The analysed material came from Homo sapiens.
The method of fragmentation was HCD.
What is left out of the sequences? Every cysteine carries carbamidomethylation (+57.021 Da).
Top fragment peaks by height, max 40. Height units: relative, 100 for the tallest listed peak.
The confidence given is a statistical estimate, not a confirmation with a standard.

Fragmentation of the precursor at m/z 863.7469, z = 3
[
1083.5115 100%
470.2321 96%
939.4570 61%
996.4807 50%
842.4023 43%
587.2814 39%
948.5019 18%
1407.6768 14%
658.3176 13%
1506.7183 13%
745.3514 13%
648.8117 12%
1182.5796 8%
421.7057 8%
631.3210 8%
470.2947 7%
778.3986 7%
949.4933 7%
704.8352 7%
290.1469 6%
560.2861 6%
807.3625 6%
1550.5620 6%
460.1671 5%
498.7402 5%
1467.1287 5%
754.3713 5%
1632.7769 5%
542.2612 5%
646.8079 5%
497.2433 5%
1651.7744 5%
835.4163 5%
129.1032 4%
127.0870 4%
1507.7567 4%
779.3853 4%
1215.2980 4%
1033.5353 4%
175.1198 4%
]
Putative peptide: KNVMSAFGLTDDQVSGPPSAPAEDR
Reliability: 99%
Precursor error: +0.5 ppm | Backbone bonds with an ion: 15 of 24 | Precursor neutral mass: 2588.219 Da | Order not shown by the fragments: K1-S5, T10-Q13, P21-E23
Peak annotations: y1 175.1198, y2 290.1469, y8^2+ 421.7057, int TDDQ 460.1671, y9^2+ 470.2321, y10^2+ 498.7402, y11^2+ 542.2612, b5 560.2861, y5 587.2814, b6 631.3210, y6 658.3176, y7 745.3514, b7 778.3986, b8 835.4163, y8 842.4023, y9 939.4570, b9 948.5019, y10 996.4807, y11 1083.5115, y12 1182.5796, b16-18 1632.7769